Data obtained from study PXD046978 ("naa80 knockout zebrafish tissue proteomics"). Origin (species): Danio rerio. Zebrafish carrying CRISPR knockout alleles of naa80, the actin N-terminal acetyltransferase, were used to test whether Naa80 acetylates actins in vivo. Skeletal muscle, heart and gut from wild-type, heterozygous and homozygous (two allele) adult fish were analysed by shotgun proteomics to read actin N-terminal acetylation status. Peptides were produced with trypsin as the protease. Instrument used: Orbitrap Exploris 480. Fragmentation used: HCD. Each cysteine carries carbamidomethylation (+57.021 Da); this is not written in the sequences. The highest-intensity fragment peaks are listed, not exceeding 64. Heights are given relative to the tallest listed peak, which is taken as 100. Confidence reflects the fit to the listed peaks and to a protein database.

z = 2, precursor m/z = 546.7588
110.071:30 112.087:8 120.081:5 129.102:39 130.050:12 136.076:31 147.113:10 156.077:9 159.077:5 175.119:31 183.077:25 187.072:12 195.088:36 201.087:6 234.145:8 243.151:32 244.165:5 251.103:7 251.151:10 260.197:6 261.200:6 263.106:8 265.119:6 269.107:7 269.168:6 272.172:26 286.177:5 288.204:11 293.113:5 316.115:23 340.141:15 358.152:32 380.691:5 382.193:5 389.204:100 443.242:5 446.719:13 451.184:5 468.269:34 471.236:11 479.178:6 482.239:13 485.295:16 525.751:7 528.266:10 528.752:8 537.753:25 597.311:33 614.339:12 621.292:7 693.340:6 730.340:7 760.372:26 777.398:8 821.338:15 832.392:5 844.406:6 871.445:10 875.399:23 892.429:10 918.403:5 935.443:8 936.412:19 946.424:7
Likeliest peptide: (ac)-SADYEGRPR, probability 99%
Modified residues: acetylation on the N-terminus
Molecular formula: C45H69N15O17
Calculated monoisotopic mass: 1091.4996 Da
Precursor error: +3.2 ppm
Bonds covered: 7 of 8
Taxon: Danio rerio
Measured neutral mass: 1091.503 Da
Order not fixed by the main ion series: G6-R7
Interpreted peaks:
* 175.119 = y1 +R
* 272.172 = y2 +P
* 485.295 = y4 +GR
* 243.151 = y4^2
* 614.339 = y5 +E
* 777.398 = y6 +Y
* 389.204 = y6^2
* 892.429 = y7 +D
* 446.719 = y7^2
* 482.239 = y8^2 +A
* 130.050 = b1 +(ac)-S
* 201.087 = b2 +A
* 316.115 = b3 +D
* 479.178 = b4 +Y
* 821.338 = b7 +EGR
* 918.403 = b8 +P
* 468.269 = y4-17
* 597.311 = y5-17
* 760.372 = y6-17
* 380.691 = y6-17^2
* 875.399 = y7-17
* 183.077 = b2-18
* 451.184 = b8-17^2
* 537.753 = parent-18^2
* 159.077 = int. AD-28
* 187.072 = int. AD
* 265.119 = int. YE-28
* 293.113 = int. YE
* 112.087 = R-17 immonium
* 136.076 = Y immonium